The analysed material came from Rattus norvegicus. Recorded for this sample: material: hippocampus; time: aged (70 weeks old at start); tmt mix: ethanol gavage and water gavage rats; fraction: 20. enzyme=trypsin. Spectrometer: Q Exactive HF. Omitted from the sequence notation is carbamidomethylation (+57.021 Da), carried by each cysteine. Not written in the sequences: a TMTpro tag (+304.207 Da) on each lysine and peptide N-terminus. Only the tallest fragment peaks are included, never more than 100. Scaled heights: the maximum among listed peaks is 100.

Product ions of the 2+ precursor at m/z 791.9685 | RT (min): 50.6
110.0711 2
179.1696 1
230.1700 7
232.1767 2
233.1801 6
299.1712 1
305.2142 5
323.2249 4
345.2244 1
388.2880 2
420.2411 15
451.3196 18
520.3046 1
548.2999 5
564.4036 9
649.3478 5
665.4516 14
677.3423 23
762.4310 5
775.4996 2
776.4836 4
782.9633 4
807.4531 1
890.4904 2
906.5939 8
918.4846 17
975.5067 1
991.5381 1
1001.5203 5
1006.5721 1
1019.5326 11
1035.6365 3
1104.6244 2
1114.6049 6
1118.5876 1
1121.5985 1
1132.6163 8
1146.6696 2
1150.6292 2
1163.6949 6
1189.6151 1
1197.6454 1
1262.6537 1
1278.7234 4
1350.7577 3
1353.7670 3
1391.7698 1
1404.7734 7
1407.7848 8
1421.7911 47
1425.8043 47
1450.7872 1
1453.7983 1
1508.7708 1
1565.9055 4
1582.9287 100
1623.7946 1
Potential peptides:
  DQEIQTLK | 99%
Chemical formula: C57[13C]14H121N13[15N]4O22; Calculated mass: 1581.9223 Da; Explained intensity: 62%; Bond coverage: 6 of 7; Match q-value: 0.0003; Protein: Homer protein homolog 3 (Homer3, Q9Z2X5); Location: 265-272; Measured neutral mass: 1581.922 Da
Annotated peaks: 305.21 = whole tag, 420.24 = b1, 451.32 = y1, 520.30 = a2, 548.30 = b2, 564.40 = y2, 649.35 = a3, 665.45 = y3, 677.34 = b3, 775.50 = y4-H2O, 776.48 = y4-NH3, 782.96 = p-H2O++, 890.49 = a5, 906.59 = y5, 918.48 = b5, 991.54 = a6, 1001.52 = b6-H2O, 1019.53 = b6, 1035.64 = y6, 1104.62 = a7, 1114.60 = b7-H2O, 1132.62 = b7, 1146.67 = y7-NH3, 1163.69 = y7, 1582.93 = p